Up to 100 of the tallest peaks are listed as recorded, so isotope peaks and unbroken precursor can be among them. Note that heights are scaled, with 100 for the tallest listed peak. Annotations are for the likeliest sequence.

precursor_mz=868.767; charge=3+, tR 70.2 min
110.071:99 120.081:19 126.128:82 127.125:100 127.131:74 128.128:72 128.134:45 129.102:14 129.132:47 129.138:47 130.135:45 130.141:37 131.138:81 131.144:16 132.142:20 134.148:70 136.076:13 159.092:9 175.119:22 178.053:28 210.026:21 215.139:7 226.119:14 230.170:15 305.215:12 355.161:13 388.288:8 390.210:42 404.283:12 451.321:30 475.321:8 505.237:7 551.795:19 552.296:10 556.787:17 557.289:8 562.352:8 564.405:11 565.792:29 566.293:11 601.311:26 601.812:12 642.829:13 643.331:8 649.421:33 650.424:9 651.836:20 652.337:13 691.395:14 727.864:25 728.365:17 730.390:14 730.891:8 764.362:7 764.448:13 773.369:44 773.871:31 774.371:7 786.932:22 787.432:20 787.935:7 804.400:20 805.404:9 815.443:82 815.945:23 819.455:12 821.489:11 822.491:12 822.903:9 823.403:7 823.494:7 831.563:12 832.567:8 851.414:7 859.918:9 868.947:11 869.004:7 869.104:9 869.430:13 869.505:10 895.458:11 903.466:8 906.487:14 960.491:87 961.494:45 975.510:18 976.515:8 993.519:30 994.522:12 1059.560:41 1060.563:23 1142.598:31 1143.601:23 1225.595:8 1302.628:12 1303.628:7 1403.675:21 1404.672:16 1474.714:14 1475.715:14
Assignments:
  175.119 y1
  390.210 y4
  505.237 y5
  804.400 y7
  903.466 y8
  960.491 y9
  1059.560 y10
  1142.598 y11
  1302.628 y12
  1403.675 y13
  1474.714 y14
  404.283 b1
  475.321 b2
  562.352 b3
  691.395 b4
  819.455 b5
  906.487 b6
  993.519 b7
  565.792 b8++
  601.311 b9++
  651.836 b10++
  773.369 b12++
  822.903 b13++
  851.414 b14++
  975.510 b7-H2O
  556.787 b8-H2O++
  642.829 b10-H2O++
  764.362 b12-H2O++
  110.071 immonium H
  159.092 immonium W
  305.215 intact tag
  126.128 reporter ion
  127.125 reporter ion
  127.131 reporter ion
  128.128 reporter ion
  128.134 reporter ion
  129.132 reporter ion
  129.138 reporter ion
  130.135 reporter ion
  130.141 reporter ion
  131.138 reporter ion
  131.144 reporter ion
  132.142 reporter ion
  134.148 reporter ion
  557.289 b8-H2O++ 13C
  566.293 b8++ 13C
  601.812 b9++ 13C
  643.331 b10-H2O++ 13C
  652.337 b10++ 13C
  773.871 b12++ 13C
  774.371 b12++ 13C2
  805.404 y7 13C
  823.403 b13++ 13C
  961.494 y9 13C
  976.515 b7-H2O 13C
  994.522 b7 13C
  1060.563 y10 13C
  1143.601 y11 13C
  1303.628 y12 13C
  1404.672 y13 13C
  1475.715 y14 13C
Peptide matches:
1. [+304.2071]-VASEQSSHATC[+57.0215]T[-18.0106]VGVWIDAGSR, probability 90%
Molecular formula: C104[13C]7H175N31[15N]2O37S; Share of listed intensity explained: 73%

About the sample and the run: Species listed for the study: Acyrthosiphon pisum and Mus musculus. Sample conditions: material: tissue membrane protein fraction (pooled TMT mix of six tissues); tmt channels: kidney, heart, brain, liver, brown adipose tissue, white adipose tissue (2 replicates each), tissue mixture; extract: SDC-ACE enriched de-palmitoylated peptides; method: TMTpro labelling, high pH RP fractionation, Orbitrap Exploris 480, HCD; fraction: high pH fraction 04. Enzyme used for proteolysis: trypsin. Fragmentation was carried out by HCD.